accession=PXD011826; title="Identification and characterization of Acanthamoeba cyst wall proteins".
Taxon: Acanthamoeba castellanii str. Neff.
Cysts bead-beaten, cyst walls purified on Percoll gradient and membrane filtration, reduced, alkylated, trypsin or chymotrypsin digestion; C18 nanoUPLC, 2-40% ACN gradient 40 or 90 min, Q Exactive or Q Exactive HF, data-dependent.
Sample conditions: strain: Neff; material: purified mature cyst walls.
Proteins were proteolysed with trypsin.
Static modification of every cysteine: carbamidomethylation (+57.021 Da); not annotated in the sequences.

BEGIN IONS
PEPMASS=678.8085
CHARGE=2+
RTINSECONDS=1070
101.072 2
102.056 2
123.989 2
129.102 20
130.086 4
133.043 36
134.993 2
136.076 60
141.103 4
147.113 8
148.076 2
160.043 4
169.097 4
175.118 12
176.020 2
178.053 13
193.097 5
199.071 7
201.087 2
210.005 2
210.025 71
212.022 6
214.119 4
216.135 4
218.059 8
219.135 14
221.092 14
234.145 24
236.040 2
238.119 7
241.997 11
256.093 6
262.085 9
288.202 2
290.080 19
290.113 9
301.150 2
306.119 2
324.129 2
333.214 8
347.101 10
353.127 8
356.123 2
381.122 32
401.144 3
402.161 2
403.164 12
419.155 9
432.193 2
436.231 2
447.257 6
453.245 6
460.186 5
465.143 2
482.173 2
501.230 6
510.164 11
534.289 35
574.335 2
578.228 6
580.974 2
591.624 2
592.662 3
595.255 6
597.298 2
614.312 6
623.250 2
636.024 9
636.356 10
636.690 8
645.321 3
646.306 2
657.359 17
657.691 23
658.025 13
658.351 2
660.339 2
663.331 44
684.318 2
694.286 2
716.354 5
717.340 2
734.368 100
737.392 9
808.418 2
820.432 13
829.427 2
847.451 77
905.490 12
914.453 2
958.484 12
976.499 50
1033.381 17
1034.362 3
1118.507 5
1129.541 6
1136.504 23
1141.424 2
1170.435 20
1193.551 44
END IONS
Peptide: YGCELAESNVSK (prob. 0.99)
PTMs: only the fixed ones; Theoretical neutral mass: 1355.6027 Da; Share of listed intensity explained: 62%; Bond coverage: 11 of 11; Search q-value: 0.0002; Source protein: Uncharacterized protein (ACA1_174580, L8HHV7); Measured neutral mass: 1355.602 Da; Residues whose order the peaks leave open: none
Peaks accounted for:
* 147.113 = y1
* 234.145 = y2
* 333.214 = y3
* 447.257 = y4
* 534.289 = y5
* 663.331 = y6
* 734.368 = y7
* 847.451 = y8
* 976.499 = y9
* 1193.551 = y11
* 221.092 = b2
* 381.122 = b3
* 510.164 = b4
* 623.250 = b5
* 694.286 = b6
* 129.102 = y1-H2O
* 130.086 = y1-NH3
* 216.135 = y2-H2O
* 645.321 = y6-H2O
* 646.306 = y6-NH3
* 716.354 = y7-H2O
* 717.340 = y7-NH3
* 958.484 = y9-H2O
* 1118.507 = y10-H2O
* 193.097 = a2
* 353.127 = a3
* 482.173 = a4
* 595.255 = a5
* 201.087 = internal AE
* 214.119 = internal NV
* 218.059 = internal GC
* 262.085 = internal CE-CO
* 290.080 = internal CE
* 301.150 = internal SNV
* 347.101 = internal GCE
* 402.161 = internal AESN
* 403.164 = internal CEL
* 460.186 = internal GCEL
* 102.056 = immonium E
* 133.043 = immonium C(cam)
* 136.076 = immonium Y